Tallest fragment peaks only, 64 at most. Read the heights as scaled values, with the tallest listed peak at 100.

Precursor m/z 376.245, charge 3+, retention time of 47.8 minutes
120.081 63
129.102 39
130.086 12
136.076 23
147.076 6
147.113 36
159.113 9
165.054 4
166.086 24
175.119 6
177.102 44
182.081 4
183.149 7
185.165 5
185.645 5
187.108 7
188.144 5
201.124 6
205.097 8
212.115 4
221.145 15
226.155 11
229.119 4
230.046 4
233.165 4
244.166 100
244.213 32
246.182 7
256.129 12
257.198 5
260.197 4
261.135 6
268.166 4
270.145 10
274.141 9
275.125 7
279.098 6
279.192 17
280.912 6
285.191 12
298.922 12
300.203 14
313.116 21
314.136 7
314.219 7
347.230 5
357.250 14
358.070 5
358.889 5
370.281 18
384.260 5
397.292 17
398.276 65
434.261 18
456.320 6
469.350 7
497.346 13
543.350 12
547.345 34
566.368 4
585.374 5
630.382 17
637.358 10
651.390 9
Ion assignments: 147.113 is y1 +K, 244.166 is y2 +P, 357.250 is y3 +I, 456.320 is y4 +V, 543.350 is y5 +S, 630.382 is y6 +S, 285.191 is b3 +KGV, 398.276 is b4 +I, 497.346 is b5 +V, 129.102 is y1-H2O, 130.086 is y1-NH3, 226.155 is y2-H2O, 268.166 is b3-NH3, 566.368 is b6-H2O, 257.198 is a3, 370.281 is a4, 469.350 is a5, 256.129 is int. VSS-H2O, 274.141 is int. VSS
First choice: KGVIVSSVIPK
Conf.: very high
Other possibilities: none
Formula: C52H95N13O14; Share of listed intensity explained: 43%; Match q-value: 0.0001; Protein: Ras GTPase activating protein, putative (EHI_035800, C4LY07); Protein positions: 704-714; Organism: Entamoeba histolytica; Neutral mass: 1125.713 Da; Order taken from the database: K1-V3

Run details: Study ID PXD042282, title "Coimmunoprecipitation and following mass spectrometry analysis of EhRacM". The sample originates from Entamoeba histolytica HM-1:IMSS. Sample details: strain: HM-1:IMSS; material: trophozoites; genotype: HA-EhRacM overexpression; treatment: DSP crosslinking; medium: BIS medium; extract: anti-HA co-immunoprecipitation eluate. Cleavage enzyme: trypsin. The instrument was Orbitrap Fusion Lumos.